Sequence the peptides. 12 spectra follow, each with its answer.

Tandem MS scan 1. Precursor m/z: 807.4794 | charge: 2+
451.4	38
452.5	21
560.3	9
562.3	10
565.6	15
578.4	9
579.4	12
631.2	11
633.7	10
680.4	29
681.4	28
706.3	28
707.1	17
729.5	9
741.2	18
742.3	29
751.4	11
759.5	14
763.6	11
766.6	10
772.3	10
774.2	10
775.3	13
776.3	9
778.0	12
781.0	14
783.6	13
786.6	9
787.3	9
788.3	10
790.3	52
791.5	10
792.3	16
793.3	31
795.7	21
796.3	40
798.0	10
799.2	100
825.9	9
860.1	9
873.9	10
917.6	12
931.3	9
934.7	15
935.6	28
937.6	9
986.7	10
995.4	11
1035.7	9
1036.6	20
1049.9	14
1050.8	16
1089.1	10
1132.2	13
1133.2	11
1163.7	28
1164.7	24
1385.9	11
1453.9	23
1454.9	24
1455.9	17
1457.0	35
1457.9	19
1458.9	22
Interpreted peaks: 451.4 = y1 +K(tmtpro) | 579.4 = y2 +Q | 934.7 = y5 +NQL | 565.6 = b2 +(tmtpro)-FI | 680.4 = b3 +D | 1035.7 = b6 +NQL | 1163.7 = b7 +Q | 917.6 = y5-NH3 | 1164.7 = b7+i
Candidate: (tmtpro)-FIDNQLQK(tmtpro) [0.90]
Elemental formula: C61[13C]14H122N14[15N]4O20; Measured neutral mass: 1612.944 Da

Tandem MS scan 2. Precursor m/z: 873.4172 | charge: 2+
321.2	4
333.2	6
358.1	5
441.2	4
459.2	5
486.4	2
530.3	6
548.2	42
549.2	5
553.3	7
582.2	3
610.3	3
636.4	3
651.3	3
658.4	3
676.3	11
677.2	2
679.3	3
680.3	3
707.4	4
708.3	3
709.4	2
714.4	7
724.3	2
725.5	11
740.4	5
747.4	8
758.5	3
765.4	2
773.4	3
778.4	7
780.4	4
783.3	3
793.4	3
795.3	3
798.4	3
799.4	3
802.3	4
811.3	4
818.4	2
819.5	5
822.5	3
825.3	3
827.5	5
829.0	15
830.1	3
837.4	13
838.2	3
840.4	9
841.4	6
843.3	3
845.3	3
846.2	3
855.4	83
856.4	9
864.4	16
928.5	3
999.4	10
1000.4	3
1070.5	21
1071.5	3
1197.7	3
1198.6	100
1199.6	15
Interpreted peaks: 548.2 = y5 | 676.3 = y6 +Q | 747.4 = y7 +A | 818.4 = y8 +A | 827.5 = b4 | 928.5 = b5 +T | 999.4 = b6 +A | 1070.5 = b7 +A | 1198.6 = b8 +Q | 530.3 = y5-H2O | 799.4 = a4 | 864.4 = prec-H2O²⁺ | 549.2 = y5+i | 677.2 = y6+i | 1000.4 = b6+i | 1071.5 = b7+i | 1199.6 = b8+i
Candidate: (tmtpro)-YTEETAAQPMETA [0.90]
Elemental formula: C68[13C]7H117N15[15N]2O28S; Measured neutral mass: 1744.820 Da

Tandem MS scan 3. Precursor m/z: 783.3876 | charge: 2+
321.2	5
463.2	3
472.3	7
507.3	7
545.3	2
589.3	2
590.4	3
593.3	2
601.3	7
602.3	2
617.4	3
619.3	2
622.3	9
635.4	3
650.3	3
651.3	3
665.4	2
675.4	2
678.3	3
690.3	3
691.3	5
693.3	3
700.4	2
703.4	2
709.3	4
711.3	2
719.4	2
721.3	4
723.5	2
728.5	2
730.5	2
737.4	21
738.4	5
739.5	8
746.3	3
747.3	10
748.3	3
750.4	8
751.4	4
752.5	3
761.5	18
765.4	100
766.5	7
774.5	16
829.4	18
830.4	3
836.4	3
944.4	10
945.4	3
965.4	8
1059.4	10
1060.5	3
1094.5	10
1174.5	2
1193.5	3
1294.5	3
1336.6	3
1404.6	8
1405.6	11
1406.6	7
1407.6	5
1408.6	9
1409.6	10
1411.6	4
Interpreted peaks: 472.3 = y4 | 601.3 = y5 +E | 730.5 = y6 +E | 829.4 = y7 +V | 944.4 = y8 +D | 1059.4 = y9 +D | 1174.5 = y10 +D | 507.3 = b2 +(tmtpro)-SD | 622.3 = b3 +D | 737.4 = b4 +D | 836.4 = b5 +V | 965.4 = b6 +E | 1094.5 = b7 +E | 1193.5 = b8 +V | 1294.5 = b9 +T | 719.4 = b4-H2O | 709.3 = a4 | 774.5 = prec-H2O²⁺ | 602.3 = y5+i | 738.4 = b4+i | 830.4 = y7+i | 945.4 = y8+i | 1060.5 = y9+i
Candidate: (tmtpro)-SDDDVEEVTPR [0.99]
Elemental formula: C58[13C]7H105N15[15N]2O27; Measured neutral mass: 1564.761 Da

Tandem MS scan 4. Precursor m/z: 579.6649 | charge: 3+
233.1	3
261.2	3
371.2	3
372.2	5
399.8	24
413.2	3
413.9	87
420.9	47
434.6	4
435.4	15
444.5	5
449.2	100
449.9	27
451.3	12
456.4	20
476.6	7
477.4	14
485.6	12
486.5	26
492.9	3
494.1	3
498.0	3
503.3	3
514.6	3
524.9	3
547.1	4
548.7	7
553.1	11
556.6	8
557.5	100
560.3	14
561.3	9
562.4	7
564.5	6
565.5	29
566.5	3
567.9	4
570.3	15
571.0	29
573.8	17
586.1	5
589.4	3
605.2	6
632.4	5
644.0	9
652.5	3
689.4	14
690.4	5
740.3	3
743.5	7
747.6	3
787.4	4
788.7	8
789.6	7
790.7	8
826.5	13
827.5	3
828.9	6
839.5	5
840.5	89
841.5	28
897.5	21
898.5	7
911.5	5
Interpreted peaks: 451.3 = y1 +K(tmtpro) | 743.5 = y3 +YE | 372.2 = y3²⁺ | 840.5 = y4 +P | 420.9 = y4²⁺ | 911.5 = y5 +A | 456.4 = y5²⁺ | 524.9 = y6²⁺ +H | 553.1 = y7²⁺ +G | 652.5 = y9²⁺ +VV | 435.4 = y9³⁺ | 632.4 = b3 +(tmtpro)-EVV | 689.4 = b4 +G | 826.5 = b5 +H | 413.9 = b5²⁺ | 897.5 = b6 +A | 449.2 = b6²⁺ | 498.0 = b7²⁺ +P | 644.0 = b9²⁺ +YE | 570.3 = b8-H2O²⁺ | 573.8 = prec-H2O³⁺ | 690.4 = b4+i | 827.5 = b5+i | 841.5 = y4+i | 898.5 = b6+i
Candidate: (tmtpro)-EVVGHAPYEK(tmtpro) [0.99]
Elemental formula: C67[13C]14H127N15[15N]4O22; Measured neutral mass: 1735.973 Da

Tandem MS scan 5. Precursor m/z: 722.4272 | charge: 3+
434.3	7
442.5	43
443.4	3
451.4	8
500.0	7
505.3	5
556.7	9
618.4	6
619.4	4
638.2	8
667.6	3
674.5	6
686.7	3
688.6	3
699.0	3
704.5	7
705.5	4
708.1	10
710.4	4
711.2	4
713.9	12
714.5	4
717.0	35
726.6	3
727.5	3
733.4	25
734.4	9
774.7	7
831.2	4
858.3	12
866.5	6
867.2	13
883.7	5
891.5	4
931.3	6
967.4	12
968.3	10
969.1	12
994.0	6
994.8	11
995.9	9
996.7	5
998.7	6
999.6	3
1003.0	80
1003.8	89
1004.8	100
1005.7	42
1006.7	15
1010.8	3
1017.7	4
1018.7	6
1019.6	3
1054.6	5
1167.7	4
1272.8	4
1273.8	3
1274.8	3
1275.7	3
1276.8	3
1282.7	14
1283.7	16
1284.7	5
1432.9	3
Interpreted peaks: 451.4 = y1 +K(tmtpro) | 883.7 = y2 +K(tmtpro) | 442.5 = y2²⁺ | 998.7 = y3 +D | 500.0 = y3²⁺ | 556.7 = y4²⁺ +I | 638.2 = y5²⁺ +Y | 688.6 = y6²⁺ +T | 1432.9 = y7 +G | 717.0 = y7²⁺ | 774.7 = y8²⁺ +D | 831.2 = y9²⁺ +I | 505.3 = b2 +(tmtpro)-EA | 618.4 = b3 +I | 733.4 = b4 +D | 891.5 = b6 +GT | 1054.6 = b7 +Y | 1167.7 = b8 +I | 1282.7 = b9 +D | 858.3 = b10²⁺ +K(tmtpro) | 708.1 = y7-H2O²⁺ | 734.4 = b4+i | 999.6 = y3+i
Candidate: (tmtpro)-EAIDGTYIDK(tmtpro)K(tmtpro) [0.99]
Elemental formula: C79[13C]21H164N16[15N]6O29; Measured neutral mass: 2164.260 Da

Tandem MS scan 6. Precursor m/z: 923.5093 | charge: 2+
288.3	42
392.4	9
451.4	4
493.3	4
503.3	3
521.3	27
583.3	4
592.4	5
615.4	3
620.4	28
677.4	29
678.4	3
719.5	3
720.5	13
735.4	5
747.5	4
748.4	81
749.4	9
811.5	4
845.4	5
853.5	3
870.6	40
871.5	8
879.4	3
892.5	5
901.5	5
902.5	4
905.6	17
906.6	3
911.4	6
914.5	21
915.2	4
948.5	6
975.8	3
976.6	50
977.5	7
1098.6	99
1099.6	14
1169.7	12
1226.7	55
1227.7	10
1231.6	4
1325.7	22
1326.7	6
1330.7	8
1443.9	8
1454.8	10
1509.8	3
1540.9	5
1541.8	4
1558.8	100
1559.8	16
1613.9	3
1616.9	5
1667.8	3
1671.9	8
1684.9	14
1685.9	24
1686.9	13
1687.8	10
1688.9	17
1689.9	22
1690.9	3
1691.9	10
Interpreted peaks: 288.3 = y2 +IR | 615.4 = y5 +VID | 870.6 = y8 +PGT | 1098.6 = y10 +PM | 1169.7 = y11 +A | 1226.7 = y12 +G | 1325.7 = y13 +V | 1454.8 = y14 +E | 392.4 = b1 +(tmtpro)-S | 521.3 = b2 +E | 620.4 = b3 +V | 677.4 = b4 +G | 748.4 = b5 +A | 845.4 = b6 +P | 976.6 = b7 +M | 1231.6 = b10 +PGT | 1330.7 = b11 +V | 1443.9 = b12 +I | 1558.8 = b13 +D | 1671.9 = b14 +I | 853.5 = y8-NH3 | 503.3 = b2-H2O | 1540.9 = b13-H2O | 493.3 = a2 | 592.4 = a3 | 720.5 = a5 | 948.5 = a7 | 914.5 = prec-H2O²⁺ | 678.4 = b4+i | 749.4 = b5+i | 871.5 = y8+i | 977.5 = b7+i | 1099.6 = y10+i | 1227.7 = y12+i | 1326.7 = y13+i | 1541.8 = b13-H2O+i | 1559.8 = b13+i
Candidate: (tmtpro)-SEVGAPMPGTVIDIR [0.99]
Elemental formula: C74[13C]7H137N19[15N]2O25S; Measured neutral mass: 1845.004 Da

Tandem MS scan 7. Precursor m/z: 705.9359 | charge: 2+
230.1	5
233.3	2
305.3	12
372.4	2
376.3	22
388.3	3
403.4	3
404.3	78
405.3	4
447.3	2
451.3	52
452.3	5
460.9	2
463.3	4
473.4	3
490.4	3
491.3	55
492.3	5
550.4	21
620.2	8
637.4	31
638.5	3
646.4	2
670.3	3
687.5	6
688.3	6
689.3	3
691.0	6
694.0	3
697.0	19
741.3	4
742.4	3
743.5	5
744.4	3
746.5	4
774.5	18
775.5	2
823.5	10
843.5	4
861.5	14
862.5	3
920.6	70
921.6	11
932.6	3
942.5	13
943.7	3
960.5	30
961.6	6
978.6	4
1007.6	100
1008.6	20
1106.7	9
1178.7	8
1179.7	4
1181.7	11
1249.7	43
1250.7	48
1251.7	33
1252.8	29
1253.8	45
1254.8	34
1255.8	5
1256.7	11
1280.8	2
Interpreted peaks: 451.3 = y1 +K(tmtpro) | 550.4 = y2 +V | 637.4 = y3 +S | 823.5 = y4 +W | 920.6 = y5 +P | 460.9 = y5²⁺ | 1007.6 = y6 +S | 404.3 = b1 +(tmtpro)-V | 491.3 = b2 +S | 774.5 = b4 +PW | 861.5 = b5 +S | 960.5 = b6 +V | 473.4 = b2-H2O | 843.5 = b5-H2O | 942.5 = b6-H2O | 376.3 = a1 | 463.3 = a2 | 746.5 = a4 | 932.6 = a6 | 697.0 = prec-H2O²⁺ | 405.3 = b1+i | 452.3 = y1+i | 492.3 = b2+i | 638.5 = y3+i | 775.5 = b4+i | 862.5 = b5+i | 921.6 = y5+i | 961.6 = b6+i | 1008.6 = y6+i
Candidate: (tmtpro)-VSPWSVK(tmtpro) [0.99]
Elemental formula: C54[13C]14H109N11[15N]4O16; Measured neutral mass: 1409.857 Da

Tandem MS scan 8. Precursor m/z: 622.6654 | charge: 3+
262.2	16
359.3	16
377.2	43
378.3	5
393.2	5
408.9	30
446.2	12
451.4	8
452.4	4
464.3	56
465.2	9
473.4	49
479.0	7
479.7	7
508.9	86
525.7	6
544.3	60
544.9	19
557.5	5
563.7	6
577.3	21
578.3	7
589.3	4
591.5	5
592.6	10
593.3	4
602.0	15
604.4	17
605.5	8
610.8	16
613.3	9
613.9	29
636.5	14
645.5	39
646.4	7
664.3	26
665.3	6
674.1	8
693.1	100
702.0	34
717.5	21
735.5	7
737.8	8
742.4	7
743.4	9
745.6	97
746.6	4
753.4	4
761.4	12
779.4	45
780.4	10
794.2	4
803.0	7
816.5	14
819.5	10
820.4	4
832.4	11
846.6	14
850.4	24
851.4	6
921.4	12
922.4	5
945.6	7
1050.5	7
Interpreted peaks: 262.2 = y2 +SR | 377.2 = y3 +D | 464.3 = y4 +S | 577.3 = y5 +I | 664.3 = y6 +S | 779.4 = y7 +D | 850.4 = y8 +A | 921.4 = y9 +A | 1050.5 = y10 +E | 525.7 = y10²⁺ | 610.8 = y12²⁺ +AV | 717.5 = b4 | 816.5 = b5 +V | 408.9 = b5²⁺ | 945.6 = b6 +E | 473.4 = b6²⁺ | 508.9 = b7²⁺ +A | 544.3 = b8²⁺ +A | 645.5 = b10²⁺ +DS | 702.0 = b11²⁺ +I | 745.6 = b12²⁺ +S | 803.0 = b13²⁺ +D | 846.6 = b14²⁺ +S | 446.2 = y4-H2O | 761.4 = y7-H2O | 832.4 = y8-H2O | 636.5 = b10-H2O²⁺ | 693.1 = b11-H2O²⁺ | 359.3 = y3-H2O or b4²⁺ | 602.0 = b9²⁺ or y12-H2O²⁺ | 378.3 = y3+i | 465.2 = y4+i | 578.3 = y5+i | 665.3 = y6+i | 780.4 = y7+i | 851.4 = y8+i | 922.4 = y9+i
Candidate: (tmtpro)-VLEAVEAADSISDSR [0.99]
Elemental formula: C72[13C]7H133N19[15N]2O30; Measured neutral mass: 1864.974 Da

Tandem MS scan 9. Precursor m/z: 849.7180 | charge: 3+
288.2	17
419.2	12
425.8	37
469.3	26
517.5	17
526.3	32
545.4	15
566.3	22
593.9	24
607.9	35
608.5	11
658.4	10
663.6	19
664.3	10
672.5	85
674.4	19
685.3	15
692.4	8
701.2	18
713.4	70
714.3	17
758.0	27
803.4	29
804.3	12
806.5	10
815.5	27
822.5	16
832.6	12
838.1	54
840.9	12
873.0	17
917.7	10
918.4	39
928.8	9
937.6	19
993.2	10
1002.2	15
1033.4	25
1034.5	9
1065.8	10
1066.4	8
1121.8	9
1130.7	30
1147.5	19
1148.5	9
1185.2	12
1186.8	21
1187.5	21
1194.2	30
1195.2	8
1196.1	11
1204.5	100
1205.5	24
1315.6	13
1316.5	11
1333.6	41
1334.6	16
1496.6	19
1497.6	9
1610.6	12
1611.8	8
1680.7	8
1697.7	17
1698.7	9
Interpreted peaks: 288.2 = y2 +IR | 545.4 = y4 +QE | 674.4 = y5 +E | 803.4 = y6 +E | 918.4 = y7 +D | 1033.4 = y8 +D | 1147.5 = y9 +N | 1204.5 = y10 +G | 1333.6 = y11 +E | 1496.6 = y12 +Y | 1610.6 = y13 +N | 1697.7 = y14 +S | 419.2 = b1 +(tmtpro)-N | 566.3 = b2 +F | 713.4 = b3 +F | 425.8 = b4²⁺ +H | 469.3 = b5²⁺ +S | 526.3 = b6²⁺ +N | 607.9 = b7²⁺ +Y | 672.5 = b8²⁺ +E | 701.2 = b9²⁺ +G | 758.0 = b10²⁺ +N | 815.5 = b11²⁺ +D | 873.0 = b12²⁺ +D | 1002.2 = b14²⁺ +EE | 1065.8 = b15²⁺ +Q | 1130.7 = b16²⁺ +E | 658.4 = y11-H2O²⁺ | 517.5 = y8²⁺ or b6-H2O²⁺ | 937.6 = b13²⁺ or b5 | 1187.5 = b17²⁺ or y10-NH3 | 714.3 = b3+i | 804.3 = y6+i | 1148.5 = y9+i | 1205.5 = y10+i | 1334.6 = y11+i | 1497.6 = y12+i | 1611.8 = y13+i | 1698.7 = y14+i
Candidate: (tmtpro)-NFFHSNYEGNDDEEQEIR [0.99]
Elemental formula: C103[13C]7H156N28[15N]2O40; Measured neutral mass: 2546.132 Da

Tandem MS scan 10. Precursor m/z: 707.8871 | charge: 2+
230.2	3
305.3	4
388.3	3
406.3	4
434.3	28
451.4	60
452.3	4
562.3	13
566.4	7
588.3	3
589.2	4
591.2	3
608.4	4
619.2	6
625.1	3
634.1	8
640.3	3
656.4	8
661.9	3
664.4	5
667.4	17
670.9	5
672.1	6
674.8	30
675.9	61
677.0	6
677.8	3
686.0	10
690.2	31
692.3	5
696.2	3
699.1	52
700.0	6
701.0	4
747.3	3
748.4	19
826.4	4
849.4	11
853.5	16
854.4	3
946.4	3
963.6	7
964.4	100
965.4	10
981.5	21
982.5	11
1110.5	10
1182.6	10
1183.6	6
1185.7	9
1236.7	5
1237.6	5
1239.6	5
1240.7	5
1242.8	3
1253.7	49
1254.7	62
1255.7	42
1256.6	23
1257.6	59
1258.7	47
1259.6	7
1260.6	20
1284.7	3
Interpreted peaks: 451.4 = y1 +K(tmtpro) | 566.4 = y2 +D | 667.4 = y3 +T | 853.5 = y5 +GE | 981.5 = y6 +Q | 434.3 = b1 +(tmtpro)-E | 562.3 = b2 +Q | 619.2 = b3 +G | 748.4 = b4 +E | 849.4 = b5 +T | 964.4 = b6 +D | 963.6 = y6-H2O | 946.4 = b6-H2O | 406.3 = a1 | 699.1 = prec-H2O²⁺ | 452.3 = y1+i | 854.4 = y5+i | 965.4 = b6+i | 982.5 = y6+i
Candidate: (tmtpro)-EQGETDK(tmtpro) [0.98]
Elemental formula: C47[13C]14H101N11[15N]4O22; Measured neutral mass: 1413.760 Da

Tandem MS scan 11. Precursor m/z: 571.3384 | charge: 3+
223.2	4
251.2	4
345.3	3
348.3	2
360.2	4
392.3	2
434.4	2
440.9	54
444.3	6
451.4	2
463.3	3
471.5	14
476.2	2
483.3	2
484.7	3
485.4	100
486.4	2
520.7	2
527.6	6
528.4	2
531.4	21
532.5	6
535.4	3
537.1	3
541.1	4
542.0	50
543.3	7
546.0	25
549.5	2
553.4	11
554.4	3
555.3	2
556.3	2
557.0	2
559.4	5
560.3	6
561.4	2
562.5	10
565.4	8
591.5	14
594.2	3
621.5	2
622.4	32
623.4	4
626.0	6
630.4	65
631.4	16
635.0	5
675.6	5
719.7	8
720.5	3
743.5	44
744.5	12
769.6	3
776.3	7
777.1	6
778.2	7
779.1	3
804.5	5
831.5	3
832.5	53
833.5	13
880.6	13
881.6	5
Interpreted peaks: 345.3 = y3 +AVR | 444.3 = y4 +V | 531.4 = y5 +S | 630.4 = y6 +V | 743.5 = y7 +I | 880.6 = y8 +H | 440.9 = y8²⁺ | 546.0 = y10²⁺ +PI | 392.3 = b1 +(tmtpro)-S | 622.4 = b3 +TE | 832.5 = b5 +PI | 485.4 = b6²⁺ +H | 542.0 = b7²⁺ +I | 591.5 = b8²⁺ +V | 635.0 = b9²⁺ +S | 769.6 = b12²⁺ +VAV | 565.4 = prec-H2O³⁺ | 532.5 = y5+i | 623.4 = b3+i | 631.4 = y6+i | 744.5 = y7+i | 833.5 = b5+i | 881.6 = y8+i
Candidate: (tmtpro)-STEPIHIVSVAVR [0.99]
Elemental formula: C70[13C]7H131N19[15N]2O22; Measured neutral mass: 1710.993 Da

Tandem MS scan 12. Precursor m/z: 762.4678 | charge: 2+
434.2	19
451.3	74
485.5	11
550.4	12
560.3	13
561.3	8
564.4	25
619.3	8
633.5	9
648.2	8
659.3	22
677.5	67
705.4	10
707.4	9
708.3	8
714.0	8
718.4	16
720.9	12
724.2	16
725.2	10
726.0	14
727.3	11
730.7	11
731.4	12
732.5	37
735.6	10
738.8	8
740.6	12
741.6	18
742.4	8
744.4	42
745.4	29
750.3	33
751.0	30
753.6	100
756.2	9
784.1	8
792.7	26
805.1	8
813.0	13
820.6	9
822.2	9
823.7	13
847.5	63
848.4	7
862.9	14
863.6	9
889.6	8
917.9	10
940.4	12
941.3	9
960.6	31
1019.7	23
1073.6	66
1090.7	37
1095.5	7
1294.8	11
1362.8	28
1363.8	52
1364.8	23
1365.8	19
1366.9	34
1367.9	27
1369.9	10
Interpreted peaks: 451.3 = y1 +K(tmtpro) | 564.4 = y2 +I | 677.5 = y3 +L | 792.7 = y4 +D | 1019.7 = y6 +NL | 1090.7 = y7 +A | 434.2 = b1 +(tmtpro)-E | 619.3 = b3 +AN | 732.5 = b4 +L | 847.5 = b5 +D | 960.6 = b6 +L | 1073.6 = b7 +I | 753.6 = prec-H2O²⁺ | 848.4 = b5+i
Candidate: (tmtpro)-EANLDLIK(tmtpro) [0.99]
Elemental formula: C56[13C]14H120N12[15N]4O20; Measured neutral mass: 1522.921 Da

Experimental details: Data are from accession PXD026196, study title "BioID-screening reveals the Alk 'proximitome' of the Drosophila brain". Taxon: Drosophila melanogaster. Streptavidin pull-down of biotinylated proteins from larval brains, on-bead LysC/trypsin digestion, TMTpro labelling, high-pH reversed-phase fractionation; nanoLC C18 on Orbitrap Fusion Lumos, data-dependent SPS-MS3 reporter quantitation. Experimental condition: material: larval brain; extract: streptavidin pull-down of biotinylated proteins. Digest: trypsin. Setup: Orbitrap Fusion Lumos, CID. The fragment scans are low resolution (about ±0.5 m/z).